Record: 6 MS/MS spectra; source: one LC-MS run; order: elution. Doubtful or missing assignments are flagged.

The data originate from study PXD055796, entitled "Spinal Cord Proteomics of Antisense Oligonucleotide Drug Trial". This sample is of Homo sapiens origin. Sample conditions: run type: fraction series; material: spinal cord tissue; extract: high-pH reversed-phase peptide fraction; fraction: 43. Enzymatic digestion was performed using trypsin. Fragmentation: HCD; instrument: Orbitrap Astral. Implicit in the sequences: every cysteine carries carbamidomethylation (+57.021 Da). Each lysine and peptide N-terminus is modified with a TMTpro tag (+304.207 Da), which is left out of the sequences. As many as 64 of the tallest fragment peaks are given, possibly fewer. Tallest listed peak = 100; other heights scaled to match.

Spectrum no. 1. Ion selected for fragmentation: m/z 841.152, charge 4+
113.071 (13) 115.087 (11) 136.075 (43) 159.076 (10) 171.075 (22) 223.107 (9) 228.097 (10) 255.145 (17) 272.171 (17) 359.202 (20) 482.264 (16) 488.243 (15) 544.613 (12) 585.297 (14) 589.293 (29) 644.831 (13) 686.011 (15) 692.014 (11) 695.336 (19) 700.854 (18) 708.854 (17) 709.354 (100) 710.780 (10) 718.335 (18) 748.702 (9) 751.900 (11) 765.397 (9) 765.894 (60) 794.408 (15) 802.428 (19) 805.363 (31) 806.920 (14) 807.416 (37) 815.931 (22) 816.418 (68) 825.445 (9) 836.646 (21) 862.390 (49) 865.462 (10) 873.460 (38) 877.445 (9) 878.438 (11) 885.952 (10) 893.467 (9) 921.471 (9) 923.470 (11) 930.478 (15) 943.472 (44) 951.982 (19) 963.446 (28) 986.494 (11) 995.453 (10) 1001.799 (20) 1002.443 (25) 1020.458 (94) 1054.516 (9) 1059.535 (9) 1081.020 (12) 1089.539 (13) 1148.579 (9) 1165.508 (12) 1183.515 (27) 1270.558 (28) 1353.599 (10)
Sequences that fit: {"MELERPGGN[+0.9840]EITRGGSTSYGTGSETESPR selected as M+1": "strong"}
Monoisotopic mass: 3359.5860 Da; Order not shown by the fragments: M1-E4, P6-G14, S16-T17, P28-R29
Peaks accounted for: y10 (1020.458) | y8 (862.390) | b15-NH3^2+ (943.472) | imm(Y) (136.075) | b4 (807.416) | y7 (805.363) | y5 (589.293) | y12 (1270.558) | y9 (963.446) | y11 (1183.515) | y10-H2O (1002.443) | prec-NH3^4+ (836.646) | y3 (359.202) | b15^2+ (951.982) | y6 (718.335) | y2 (272.171) | y2-NH3 (255.145) | b5^2+ (482.264) | y4 (488.243) | b18^2+ (1089.539) | y11-H2O (1165.508) | b18-NH3^2+ (1081.020) | b14^2+ (923.470) | b16-H2O^2+ (986.494) | y13-H2O (1353.599) | int GT (159.076) | b13-H2O^2+ (885.952)

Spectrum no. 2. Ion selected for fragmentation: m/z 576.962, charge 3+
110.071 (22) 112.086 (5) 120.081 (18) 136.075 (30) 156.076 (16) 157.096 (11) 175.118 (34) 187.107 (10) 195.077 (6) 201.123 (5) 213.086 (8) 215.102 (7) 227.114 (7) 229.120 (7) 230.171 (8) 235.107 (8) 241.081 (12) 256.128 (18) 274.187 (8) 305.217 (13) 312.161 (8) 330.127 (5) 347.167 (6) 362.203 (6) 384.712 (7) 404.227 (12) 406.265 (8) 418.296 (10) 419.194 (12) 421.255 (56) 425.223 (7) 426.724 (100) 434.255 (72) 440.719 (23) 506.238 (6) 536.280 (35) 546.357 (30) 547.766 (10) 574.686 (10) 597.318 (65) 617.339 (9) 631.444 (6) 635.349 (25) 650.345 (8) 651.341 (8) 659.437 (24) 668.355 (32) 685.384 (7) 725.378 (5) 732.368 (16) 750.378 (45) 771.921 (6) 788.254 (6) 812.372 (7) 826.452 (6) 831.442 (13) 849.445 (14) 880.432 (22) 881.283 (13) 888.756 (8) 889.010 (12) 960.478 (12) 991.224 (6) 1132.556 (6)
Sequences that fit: {"EYAT[-18.0106]EVDVDFVR": "weak", "EYATE[-18.0106]VDVDFVR": "weak"}
Peaks accounted for for the leading candidate: b1 (434.255) | b2 (597.318) | y3 (421.255) | y6 (750.378) | y4 (536.280) | y1 (175.118) | b3 (668.355) | imm(Y) (136.075) | y5 (635.349) | b5 (880.432) | imm(F) (120.081) | y6-H2O (732.368) | y7 (849.445) | y7-H2O (831.442) | y8-H2O (960.478) | y3-NH3 (404.227) | int VD-CO (187.107) | y5-H2O (617.339) | b3-H2O (650.345) | a1 (406.265) | int YA (235.107) | int T[-18.0106]E (213.086) | y2 (274.187) | int VD (215.102) | int EV (229.120) | y7^2+ (425.223) | y10 (1132.556) | int T[-18.0106]E-H2O (195.077) | imm(R-NH3) (112.086) | int EV-CO (201.123) | int DVD (330.127)

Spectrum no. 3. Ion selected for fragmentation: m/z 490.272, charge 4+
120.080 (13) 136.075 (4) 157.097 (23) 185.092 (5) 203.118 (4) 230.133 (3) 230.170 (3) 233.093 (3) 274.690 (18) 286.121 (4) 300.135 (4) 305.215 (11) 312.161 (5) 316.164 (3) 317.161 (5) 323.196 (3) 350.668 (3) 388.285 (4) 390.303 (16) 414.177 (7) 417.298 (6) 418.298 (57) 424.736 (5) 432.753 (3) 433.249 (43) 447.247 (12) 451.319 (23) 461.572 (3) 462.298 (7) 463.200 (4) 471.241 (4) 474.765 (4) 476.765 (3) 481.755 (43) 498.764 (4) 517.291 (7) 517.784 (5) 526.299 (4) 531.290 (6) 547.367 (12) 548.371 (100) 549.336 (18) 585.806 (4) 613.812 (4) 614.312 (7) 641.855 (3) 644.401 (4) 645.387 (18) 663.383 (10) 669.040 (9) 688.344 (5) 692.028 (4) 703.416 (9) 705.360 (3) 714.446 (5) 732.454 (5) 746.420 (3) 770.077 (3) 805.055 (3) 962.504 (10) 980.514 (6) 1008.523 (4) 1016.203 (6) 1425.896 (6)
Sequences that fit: {"IMNT[-18.0106]FSVM[+15.9949]PSPK": "moderate", "IMNTFS[-18.0106]VM[+15.9949]PSPK": "very weak"}
Peaks accounted for for the leading candidate: y2 (548.371) | b1 (418.298) | int PS-CO (157.097) | y1 (451.319) | y2^2+ (274.690) | b2 (549.336) | a1 (390.303) | imm(F) (120.080) | whole tag (305.215) | b6-H2O (962.504) | b3 (663.383) | b6 (980.514) | y4 (732.454) | int PS (185.092) | y4-H2O (714.446) | b4 (746.420)

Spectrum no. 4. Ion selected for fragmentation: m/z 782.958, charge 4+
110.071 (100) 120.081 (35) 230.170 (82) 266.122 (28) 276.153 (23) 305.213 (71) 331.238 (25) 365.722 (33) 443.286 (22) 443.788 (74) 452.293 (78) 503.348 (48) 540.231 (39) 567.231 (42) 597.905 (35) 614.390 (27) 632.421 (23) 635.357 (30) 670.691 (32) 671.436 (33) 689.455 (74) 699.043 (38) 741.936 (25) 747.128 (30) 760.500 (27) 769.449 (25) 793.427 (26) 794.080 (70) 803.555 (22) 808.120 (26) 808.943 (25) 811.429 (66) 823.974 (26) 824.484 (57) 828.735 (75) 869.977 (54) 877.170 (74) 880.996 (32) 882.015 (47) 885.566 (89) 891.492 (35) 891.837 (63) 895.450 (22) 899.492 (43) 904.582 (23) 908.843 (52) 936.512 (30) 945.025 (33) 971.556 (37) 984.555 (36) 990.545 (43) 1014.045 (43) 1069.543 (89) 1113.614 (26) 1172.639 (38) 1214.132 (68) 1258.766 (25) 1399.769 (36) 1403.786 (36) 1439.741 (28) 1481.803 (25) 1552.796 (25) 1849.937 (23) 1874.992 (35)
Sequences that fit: {"VVSVLTVVHQDWLNGKEYK selected as M+2": "moderate"}
Peaks accounted for: imm(H) (110.071) | b6-H2O (885.566) | b4 (689.455) | whole tag (305.213) | b2 (503.348) | b13-H2O^2+ (882.015) | b4-H2O (671.436) | y10^2+ (945.025) | y9^2+ (880.996) | y10-NH3^2+ (936.512) | y2 (614.390)

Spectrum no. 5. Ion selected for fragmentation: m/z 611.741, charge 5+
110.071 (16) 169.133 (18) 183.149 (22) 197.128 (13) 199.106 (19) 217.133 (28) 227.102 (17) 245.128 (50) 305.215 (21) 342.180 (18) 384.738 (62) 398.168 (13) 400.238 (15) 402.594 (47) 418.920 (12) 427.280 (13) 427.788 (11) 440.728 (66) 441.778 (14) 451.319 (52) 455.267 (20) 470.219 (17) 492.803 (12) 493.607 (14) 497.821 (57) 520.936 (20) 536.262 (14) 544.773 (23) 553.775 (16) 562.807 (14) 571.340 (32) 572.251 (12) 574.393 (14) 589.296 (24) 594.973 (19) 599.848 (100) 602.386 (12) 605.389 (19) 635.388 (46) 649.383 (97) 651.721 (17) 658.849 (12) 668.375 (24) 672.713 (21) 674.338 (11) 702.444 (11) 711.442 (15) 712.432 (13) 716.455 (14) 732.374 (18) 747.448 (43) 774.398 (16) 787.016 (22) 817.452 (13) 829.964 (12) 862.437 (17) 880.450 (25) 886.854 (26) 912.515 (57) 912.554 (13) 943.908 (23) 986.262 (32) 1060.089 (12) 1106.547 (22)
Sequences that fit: {"AVVHGILM[+15.9949]GVPVPFPIPEPDGCK selected as M+1": "very strong"}
Monoisotopic mass: 3052.6739 Da; Order not shown by the fragments: A1-V3, P11-V12, P15-I16, P17-E18, P19-D20, G21-C22
Peaks accounted for: b9^2+ (599.848) | b10^2+ (649.383) | y5^2+ (440.728) | b5^2+ (384.738) | b7^2+ (497.821) | y1 (451.319) | int PF (245.128) | b12^2+ (747.448) | b8^2+ (571.340) | int PF-CO (217.133) | y5 (880.450) | y3 (668.375) | y7-H2O^2+ (544.773) | y7 (1106.547) | whole tag (305.215) | int PFPI (455.267) | int PE-CO (199.106) | int PFP (342.180) | y10^2+ (732.374) | int VP-CO (169.133) | int PE (227.102) | y5-H2O (862.437) | imm(H) (110.071) | y7^2+ (553.775) | b4 (711.442) | b3 (574.393) | int VP (197.128) | y9^2+ (658.849)

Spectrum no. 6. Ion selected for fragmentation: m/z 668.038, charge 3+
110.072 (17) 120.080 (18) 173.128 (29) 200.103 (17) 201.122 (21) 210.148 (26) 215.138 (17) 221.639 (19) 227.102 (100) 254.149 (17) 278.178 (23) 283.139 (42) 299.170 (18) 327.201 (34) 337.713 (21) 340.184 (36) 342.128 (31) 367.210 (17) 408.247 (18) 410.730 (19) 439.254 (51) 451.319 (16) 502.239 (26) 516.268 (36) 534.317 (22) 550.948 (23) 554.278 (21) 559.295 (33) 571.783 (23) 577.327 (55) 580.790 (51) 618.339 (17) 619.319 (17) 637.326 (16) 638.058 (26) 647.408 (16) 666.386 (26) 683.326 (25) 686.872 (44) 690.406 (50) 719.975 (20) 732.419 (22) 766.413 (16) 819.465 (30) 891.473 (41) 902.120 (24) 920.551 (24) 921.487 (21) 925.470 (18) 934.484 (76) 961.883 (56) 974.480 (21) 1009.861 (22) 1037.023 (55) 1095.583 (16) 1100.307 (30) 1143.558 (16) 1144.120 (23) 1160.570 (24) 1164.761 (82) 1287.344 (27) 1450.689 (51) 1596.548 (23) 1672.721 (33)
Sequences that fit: {"R[+0.9840]DIEDPEIVVQATVL": "strong"}
Monoisotopic mass: 2001.0955 Da; Order not shown by the fragments: R1-D2, V10-L15
Peaks accounted for: b5 (934.484) | b2 (577.327) | int PEIV (439.254) | b7^2+ (580.790) | b3 (690.406) | b9^2+ (686.872) | b6^2+ (516.268) | int PEI (340.184) | int VVQ (327.201) | int EDP (342.128) | b4 (819.465) | b7 (1160.570) | b7-H2O^2+ (571.783) | int VQA (299.170) | b8^2+ (637.326) | b7-NH3 (1143.558)